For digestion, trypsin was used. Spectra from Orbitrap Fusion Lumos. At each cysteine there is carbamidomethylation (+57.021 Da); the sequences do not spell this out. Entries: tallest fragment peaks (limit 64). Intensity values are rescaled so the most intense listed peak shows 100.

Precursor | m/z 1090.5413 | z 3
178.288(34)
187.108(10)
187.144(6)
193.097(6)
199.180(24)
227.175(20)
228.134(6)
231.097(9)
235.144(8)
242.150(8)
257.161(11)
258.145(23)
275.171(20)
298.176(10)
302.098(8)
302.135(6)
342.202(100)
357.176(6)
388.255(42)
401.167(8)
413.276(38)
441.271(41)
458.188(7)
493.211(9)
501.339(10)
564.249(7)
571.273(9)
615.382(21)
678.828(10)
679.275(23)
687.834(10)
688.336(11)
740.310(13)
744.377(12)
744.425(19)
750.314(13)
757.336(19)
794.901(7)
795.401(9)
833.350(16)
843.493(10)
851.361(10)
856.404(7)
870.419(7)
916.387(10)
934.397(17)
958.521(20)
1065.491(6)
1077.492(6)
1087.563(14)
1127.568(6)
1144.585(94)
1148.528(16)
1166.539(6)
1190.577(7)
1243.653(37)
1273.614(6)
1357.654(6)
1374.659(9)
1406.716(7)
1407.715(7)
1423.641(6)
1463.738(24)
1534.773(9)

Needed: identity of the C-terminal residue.
Lysine, K.

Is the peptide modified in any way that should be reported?
Yes, oxidation on M8.

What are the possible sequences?
LLDVPFTM(ox)ADATTLTEAGYVGEDVENIIQK - 99%

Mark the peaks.
- y2, 275.171
- y3, 388.255
- y4, 501.339
- y5, 615.382
- y6, 744.425
- y7, 843.493
- y8, 958.521
- y9, 1087.563
- y10, 1144.585
- y11, 1243.653
- y12, 1406.716
- y13, 1463.738
- y14, 1534.773
- b2, 227.175
- b3, 342.202
- b4, 441.271
- b11, 1190.577
- y2-H2O, 257.161
- y2-NH3, 258.145
- y10-NH3, 1127.568
- y25-H2O++, 1357.654
- b12-H2O, 1273.614
- b13-H2O, 1374.659
- a2, 199.180
- a4, 413.276
- int. NI, 228.134
- int. TE, 231.097
- int. IQ, 242.150
- int. GED, 302.098
- int. TEA, 302.135
- int. ENI, 357.176
- int. VGED, 401.167
- int. DVEN, 458.188
- int. PFTM(ox), 493.211
- int. PFTM(ox)A, 564.249
- int. PFTM(ox)AD, 679.275
- y12 13C, 1407.715

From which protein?
ATP-dependent Clp protease ATP-binding subunit ClpX (clpX, P0A6H3), residues 135 to 164.

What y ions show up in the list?
y2, y3, y4, y5, y6, y7, y8, y9, y10, y11, y12, y13 and y14.